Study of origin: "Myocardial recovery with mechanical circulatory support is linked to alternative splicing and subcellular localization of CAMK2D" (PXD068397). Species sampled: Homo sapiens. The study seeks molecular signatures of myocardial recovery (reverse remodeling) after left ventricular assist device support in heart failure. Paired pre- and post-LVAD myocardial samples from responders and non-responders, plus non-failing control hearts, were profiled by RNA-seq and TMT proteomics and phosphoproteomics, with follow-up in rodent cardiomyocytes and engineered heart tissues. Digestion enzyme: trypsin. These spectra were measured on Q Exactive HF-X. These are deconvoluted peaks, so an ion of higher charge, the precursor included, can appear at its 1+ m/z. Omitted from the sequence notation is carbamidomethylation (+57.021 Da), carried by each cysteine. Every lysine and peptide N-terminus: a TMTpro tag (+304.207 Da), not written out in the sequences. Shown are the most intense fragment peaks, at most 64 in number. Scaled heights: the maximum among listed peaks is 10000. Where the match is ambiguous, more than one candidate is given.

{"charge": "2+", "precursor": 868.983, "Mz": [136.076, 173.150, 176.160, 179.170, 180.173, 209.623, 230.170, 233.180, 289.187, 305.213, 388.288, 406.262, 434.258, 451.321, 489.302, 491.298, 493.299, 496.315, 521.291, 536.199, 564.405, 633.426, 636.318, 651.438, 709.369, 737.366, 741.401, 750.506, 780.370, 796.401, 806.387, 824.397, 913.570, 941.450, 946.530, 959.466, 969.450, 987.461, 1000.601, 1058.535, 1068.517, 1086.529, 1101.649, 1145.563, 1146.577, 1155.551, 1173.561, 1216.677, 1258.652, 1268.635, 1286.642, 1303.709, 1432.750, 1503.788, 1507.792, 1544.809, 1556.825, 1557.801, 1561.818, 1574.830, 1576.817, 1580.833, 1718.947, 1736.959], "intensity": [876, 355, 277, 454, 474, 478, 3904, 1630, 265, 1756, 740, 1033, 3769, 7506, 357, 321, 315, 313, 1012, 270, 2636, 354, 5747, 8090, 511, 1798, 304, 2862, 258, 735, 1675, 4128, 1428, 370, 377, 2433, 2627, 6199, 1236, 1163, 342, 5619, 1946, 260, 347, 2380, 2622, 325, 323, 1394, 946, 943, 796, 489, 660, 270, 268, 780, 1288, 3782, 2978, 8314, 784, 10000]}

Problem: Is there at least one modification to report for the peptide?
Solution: No.

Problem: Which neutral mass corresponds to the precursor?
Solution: Neutral mass = 2 × (m/z − 1.00728) = 1735.951 Da.

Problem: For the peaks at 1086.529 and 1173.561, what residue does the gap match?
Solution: Observed difference: 87.032. Matching residue: serine (S). Residue mass: 87.032.

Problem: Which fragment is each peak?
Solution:
* 136.076 = imm Y
* 305.213 = cleaved tag
* 406.262 = a1
* 434.258 = b1
* 451.321 = y1
* 493.299 = a2
* 521.291 = b2
* 564.405 = y2
* 633.426 = y3-H2O
* 636.318 = b3
* 651.438 = y3
* 709.369 = a4
* 737.366 = b4
* 750.506 = y4
* 796.401 = a5
* 806.387 = b5-H2O
* 824.397 = b5
* 913.570 = y5
* 959.466 = a6
* 969.450 = b6-H2O
* 987.461 = b6
* 1000.601 = y6
* 1058.535 = a7
* 1068.517 = b7-H2O
* 1086.529 = b7
* 1101.649 = y7
* 1145.563 = a8
* 1155.551 = b8-H2O
* 1173.561 = b8
* 1216.677 = y8
* 1258.652 = a9
* 1268.635 = b9-H2O
* 1286.642 = b9
* 1303.709 = y9
* 1736.959 = parent

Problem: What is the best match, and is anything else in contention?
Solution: ESDTSYVSLK - very high, 99%

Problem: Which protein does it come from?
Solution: C-reactive protein (CRP, P02741), residues 32 to 41.

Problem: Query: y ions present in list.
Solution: y1, y2, y3, y4, y5, y6, y7, y8 and y9.

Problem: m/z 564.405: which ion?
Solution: m/z 564.405 is assigned as y2, that is, the last 2 residues (LK), charge 1+.

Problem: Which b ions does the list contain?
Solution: b1, b2, b3, b4, b5, b6, b7, b8 and b9.